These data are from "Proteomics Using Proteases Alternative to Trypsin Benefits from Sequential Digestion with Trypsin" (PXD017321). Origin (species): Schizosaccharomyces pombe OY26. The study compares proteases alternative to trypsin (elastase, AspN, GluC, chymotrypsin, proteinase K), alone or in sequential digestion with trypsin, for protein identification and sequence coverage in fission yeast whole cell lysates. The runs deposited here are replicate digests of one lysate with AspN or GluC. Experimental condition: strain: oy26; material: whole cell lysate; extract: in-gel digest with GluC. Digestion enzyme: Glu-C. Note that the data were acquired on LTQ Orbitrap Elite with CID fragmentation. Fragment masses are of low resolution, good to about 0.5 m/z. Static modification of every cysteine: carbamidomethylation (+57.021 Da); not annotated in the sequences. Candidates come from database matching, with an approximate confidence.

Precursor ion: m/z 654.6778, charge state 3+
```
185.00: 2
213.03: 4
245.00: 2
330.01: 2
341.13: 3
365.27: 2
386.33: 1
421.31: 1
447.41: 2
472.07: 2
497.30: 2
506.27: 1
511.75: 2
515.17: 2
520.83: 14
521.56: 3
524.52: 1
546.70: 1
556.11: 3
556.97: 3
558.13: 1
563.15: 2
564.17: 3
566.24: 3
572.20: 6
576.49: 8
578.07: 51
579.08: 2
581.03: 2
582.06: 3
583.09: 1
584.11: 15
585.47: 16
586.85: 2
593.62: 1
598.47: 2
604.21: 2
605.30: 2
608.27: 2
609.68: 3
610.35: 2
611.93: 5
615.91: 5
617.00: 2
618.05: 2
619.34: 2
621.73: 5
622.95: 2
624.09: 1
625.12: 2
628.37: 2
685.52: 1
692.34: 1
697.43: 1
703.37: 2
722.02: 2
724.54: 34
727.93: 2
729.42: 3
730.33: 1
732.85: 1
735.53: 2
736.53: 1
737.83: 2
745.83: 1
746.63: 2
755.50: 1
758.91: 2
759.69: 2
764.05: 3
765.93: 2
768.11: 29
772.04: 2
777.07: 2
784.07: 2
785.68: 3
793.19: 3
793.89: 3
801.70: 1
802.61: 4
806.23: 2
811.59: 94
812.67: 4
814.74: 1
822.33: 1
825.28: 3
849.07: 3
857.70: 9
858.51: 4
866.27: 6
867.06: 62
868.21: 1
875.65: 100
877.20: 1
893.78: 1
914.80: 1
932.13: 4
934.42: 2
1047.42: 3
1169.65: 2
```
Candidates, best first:
1. VIQSSYDEPVDARKIIE, very strong, 99%
Elemental formula: C86H140N22O30; Theoretical neutral mass: 1961.0106 Da; Precursor mass error: +0.5 ppm; Intensity explained: 59%; Bond coverage: 8 of 16; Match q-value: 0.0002; Protein: Probable sulfite reductase [NADPH] flavoprotein component (SPCC584.01c, Q09878); Location: 977-993; Observed mass: 1961.012 Da; Residues the ladder does not order: Y6-D7, P9-D11, A12-E17
Assigned peaks:
- y_6, 729.42
- y_9^2, 520.83
- y_10^2, 585.47
- y_12^2, 724.54
- y_13^2, 768.11
- y_14^2, 811.59
- y_15^2, 875.65
- y_15^3, 584.11
- y_16^2, 932.13
- b_2, 213.03
- b_3, 341.13
- y_15-H2O^3, 578.07
- b_5-H2O, 497.30
- y_6 13C, 730.33